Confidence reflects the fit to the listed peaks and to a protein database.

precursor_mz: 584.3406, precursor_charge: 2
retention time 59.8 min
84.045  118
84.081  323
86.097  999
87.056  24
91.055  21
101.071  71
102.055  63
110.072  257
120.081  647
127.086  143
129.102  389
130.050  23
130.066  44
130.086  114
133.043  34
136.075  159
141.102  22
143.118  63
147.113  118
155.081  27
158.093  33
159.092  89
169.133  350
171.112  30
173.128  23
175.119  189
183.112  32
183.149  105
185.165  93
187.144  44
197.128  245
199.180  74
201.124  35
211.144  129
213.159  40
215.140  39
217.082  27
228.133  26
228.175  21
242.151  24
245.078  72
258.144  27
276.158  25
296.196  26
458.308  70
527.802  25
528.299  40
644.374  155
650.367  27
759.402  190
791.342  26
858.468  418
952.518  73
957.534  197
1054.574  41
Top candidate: IPVVDADIVAR
Chance of being right: 99%
Chemical formula: C52H90N14O16 | Calculated monoisotopic mass: 1166.6659 Da | Precursor error: +0.6 ppm | Intensity explained: 38% | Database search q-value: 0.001
Peak annotations: y1 at 175.119, y4 at 458.308, y6 at 644.374, y7 at 759.402, y8 at 858.468, y9 at 957.534, y10 at 1054.574, y10^2+ at 527.802, b2 at 211.144, y1-17 at 158.093, a2 at 183.149, internal-PVV at 296.196, L/I immonium at 86.097

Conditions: Sample origin: Dreissena polymorpha. The peptides come from proteins digested with trypsin. The measurements were made on Q Exactive HF.